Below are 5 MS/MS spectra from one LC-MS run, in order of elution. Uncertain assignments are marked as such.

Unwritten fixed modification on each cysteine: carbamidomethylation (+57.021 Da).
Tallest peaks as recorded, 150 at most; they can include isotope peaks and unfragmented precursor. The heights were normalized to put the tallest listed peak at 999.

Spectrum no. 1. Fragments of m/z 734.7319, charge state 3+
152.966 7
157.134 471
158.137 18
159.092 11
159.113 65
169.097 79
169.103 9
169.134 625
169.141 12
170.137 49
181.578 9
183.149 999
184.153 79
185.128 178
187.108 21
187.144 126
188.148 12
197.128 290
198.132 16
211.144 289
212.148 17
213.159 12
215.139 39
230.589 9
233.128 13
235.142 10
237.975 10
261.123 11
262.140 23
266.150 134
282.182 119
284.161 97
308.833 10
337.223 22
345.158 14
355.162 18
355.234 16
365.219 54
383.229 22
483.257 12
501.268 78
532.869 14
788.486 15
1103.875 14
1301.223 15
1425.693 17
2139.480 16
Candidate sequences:
1. ALPLPVSVPSHCALMKPAADK	85%
Modifications: only the fixed ones
Molecular formula: C98H164N26O27S2
Precursor mass error: +1.7 ppm
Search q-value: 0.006
Fragment assignments: 157.134 -> a2, 158.137 -> a2 iso1, 185.128 -> b2, 262.140 -> y2, 266.150 -> internal PVS-H2O, 282.182 -> b3, 284.161 -> internal PVS, 345.158 -> internal CAL, 355.162 -> internal PAAD, 383.229 -> internal PVSV, 483.257 -> y5-H2O, 501.268 -> y5, 1425.693 -> y13

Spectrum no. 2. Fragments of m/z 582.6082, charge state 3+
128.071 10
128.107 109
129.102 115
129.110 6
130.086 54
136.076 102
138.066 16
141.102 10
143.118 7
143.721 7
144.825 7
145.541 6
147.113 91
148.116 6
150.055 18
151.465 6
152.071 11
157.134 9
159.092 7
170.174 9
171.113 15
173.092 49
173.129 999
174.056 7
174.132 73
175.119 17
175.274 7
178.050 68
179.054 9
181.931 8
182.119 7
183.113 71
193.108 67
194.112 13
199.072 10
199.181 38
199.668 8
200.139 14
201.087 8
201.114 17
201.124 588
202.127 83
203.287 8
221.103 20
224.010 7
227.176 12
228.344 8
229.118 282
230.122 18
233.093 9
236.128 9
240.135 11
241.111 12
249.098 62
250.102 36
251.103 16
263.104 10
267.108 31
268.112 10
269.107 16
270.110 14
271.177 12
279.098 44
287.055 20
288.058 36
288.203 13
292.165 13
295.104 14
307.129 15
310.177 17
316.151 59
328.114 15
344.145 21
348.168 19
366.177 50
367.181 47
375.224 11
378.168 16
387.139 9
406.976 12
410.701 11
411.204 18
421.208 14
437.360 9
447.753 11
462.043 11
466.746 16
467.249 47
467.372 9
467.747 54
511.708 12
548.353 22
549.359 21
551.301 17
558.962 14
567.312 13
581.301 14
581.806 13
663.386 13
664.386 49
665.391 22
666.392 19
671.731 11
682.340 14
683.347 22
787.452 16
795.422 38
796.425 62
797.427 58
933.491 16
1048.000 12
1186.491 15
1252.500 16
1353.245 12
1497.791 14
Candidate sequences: no peptide assigned

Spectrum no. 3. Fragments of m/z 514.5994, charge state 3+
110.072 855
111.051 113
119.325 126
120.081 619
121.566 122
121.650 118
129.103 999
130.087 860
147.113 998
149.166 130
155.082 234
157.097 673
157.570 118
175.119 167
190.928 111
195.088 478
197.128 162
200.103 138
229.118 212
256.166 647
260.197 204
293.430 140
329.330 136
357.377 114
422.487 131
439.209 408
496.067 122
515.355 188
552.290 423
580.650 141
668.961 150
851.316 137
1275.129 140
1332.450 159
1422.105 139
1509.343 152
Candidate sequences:
1. HGPFIIDGDAQLMK	85%
Modifications: none
Molecular formula: C69H108N18O20S
Precursor mass error: +3.6 ppm
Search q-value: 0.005
Fragment assignments: 110.072 -> imm. H, 120.081 -> imm. F, 129.103 -> y1-H2O, 130.087 -> y1-NH3, 147.113 -> y1, 155.082 -> internal GP, 195.088 -> b2, 200.103 -> internal AQ, 229.118 -> internal ID, 439.209 -> b4, 552.290 -> b5

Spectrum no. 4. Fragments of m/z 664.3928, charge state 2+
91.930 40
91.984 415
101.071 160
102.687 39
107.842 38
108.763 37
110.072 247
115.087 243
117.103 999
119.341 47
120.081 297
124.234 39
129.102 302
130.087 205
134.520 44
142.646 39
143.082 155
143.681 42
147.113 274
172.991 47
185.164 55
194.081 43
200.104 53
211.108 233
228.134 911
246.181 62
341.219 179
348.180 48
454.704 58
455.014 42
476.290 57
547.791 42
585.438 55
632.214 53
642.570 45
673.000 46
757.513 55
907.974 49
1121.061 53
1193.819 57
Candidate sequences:
1. VQLVNGLQMVVK	85%
Modifications: none
Molecular formula: C59H106N16O16S
Precursor mass error: +1.3 ppm
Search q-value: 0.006
Fragment assignments: 101.071 -> imm. Q, 129.102 -> y1-H2O, 130.087 -> y1-NH3, 147.113 -> y1, 211.108 -> b2-NH3, 228.134 -> b2, 246.181 -> y2, 341.219 -> b3, 476.290 -> y4

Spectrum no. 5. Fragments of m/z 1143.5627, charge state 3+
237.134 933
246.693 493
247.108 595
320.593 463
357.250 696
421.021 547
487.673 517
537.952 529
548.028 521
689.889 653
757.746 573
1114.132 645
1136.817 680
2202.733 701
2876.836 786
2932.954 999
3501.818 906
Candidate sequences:
1. VHNICDAFNQAIEEYQYPNNYLLVYPIK	35%
Fragment assignments: 237.134 -> b2, 357.250 -> y3

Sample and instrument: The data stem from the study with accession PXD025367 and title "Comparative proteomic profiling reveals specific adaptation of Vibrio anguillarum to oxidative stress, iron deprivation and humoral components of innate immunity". Biological source: Vibrio anguillarum. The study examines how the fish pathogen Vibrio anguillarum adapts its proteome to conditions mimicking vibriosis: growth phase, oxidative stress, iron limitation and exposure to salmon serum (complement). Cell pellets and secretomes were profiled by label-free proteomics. The digesting enzyme was trypsin. Spectra from Q Exactive, fragmentation method HCD.